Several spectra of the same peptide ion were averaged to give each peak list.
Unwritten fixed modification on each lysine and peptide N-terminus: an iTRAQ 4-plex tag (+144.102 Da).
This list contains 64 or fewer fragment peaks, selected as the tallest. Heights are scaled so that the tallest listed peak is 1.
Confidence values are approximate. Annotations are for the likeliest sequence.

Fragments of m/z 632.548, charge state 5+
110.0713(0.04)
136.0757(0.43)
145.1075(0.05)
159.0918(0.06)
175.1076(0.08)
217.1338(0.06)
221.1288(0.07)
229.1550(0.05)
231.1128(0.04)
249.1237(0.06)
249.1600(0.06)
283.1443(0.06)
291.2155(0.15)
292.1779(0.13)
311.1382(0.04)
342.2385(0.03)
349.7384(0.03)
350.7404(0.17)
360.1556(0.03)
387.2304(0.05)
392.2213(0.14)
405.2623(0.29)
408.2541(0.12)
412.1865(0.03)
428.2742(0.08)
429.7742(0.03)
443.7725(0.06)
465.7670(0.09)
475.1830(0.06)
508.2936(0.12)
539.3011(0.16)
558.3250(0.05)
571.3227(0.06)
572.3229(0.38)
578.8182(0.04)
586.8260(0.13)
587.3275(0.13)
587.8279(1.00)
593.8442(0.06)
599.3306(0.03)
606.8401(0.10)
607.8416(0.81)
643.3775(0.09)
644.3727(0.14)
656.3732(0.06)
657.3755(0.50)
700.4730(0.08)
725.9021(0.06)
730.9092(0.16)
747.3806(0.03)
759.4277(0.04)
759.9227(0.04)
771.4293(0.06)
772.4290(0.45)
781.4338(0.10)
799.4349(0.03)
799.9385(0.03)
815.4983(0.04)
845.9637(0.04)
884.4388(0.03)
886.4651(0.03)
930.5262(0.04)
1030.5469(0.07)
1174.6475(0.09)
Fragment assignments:
y1 +K 291.2155
y2 +H 428.2742
y3 +K 700.4730
y3++ 350.7404
y4 +D 815.4983
y4++ 408.2541
y5 +D 930.5262
y5++ 465.7670
y6++ +F 539.3011
y7 +P 1174.6475
y7++ 587.8279
y7+++ 392.2213
y8++ +L 644.3727
y9++ +Y 725.9021
y10++ +F 799.4349
b4++ 387.2304
b5++ +I 443.7725
b6++ +E 508.2936
b7++ +Q 572.3229
b8++ +A 607.8416
b9++ +V 657.3755
b10++ +F 730.9092
b11++ +T 781.4338
y7-H2O++ 578.8182
b8-NH3++ 599.3306
b11-H2O++ 772.4290
b12-H2O++ 845.9637
int. FT-CO 221.1288
int. FT-H2O 231.1128
int. FT 249.1237
int. FY-CO 283.1443
int. FY 311.1382
int. PFD 360.1556
int. TFY 412.1865
int. PFDD 475.1830
int. PFDDK 747.3806
int. PFDDKH 884.4388
immonium H 110.0713
immonium Y 136.0757
intact tag 145.1075
y10++ 13C 799.9385
Candidate: NQNKIEQAVFTFYLPFDDKHK (0.99)
Modifications: only the fixed ones | Molecular formula: C136[13C]12H224N34[15N]4O38 | Share of listed intensity explained: 78% | From protein: Plasmepsin I (PMI, Q7KQM4) | Position in protein: 268-288 | Organism: Plasmodium falciparum | Residues whose order the peaks leave open: N1-K4

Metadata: The biological source of the sample is Plasmodium falciparum. The peptide ions were fragmented by HCD.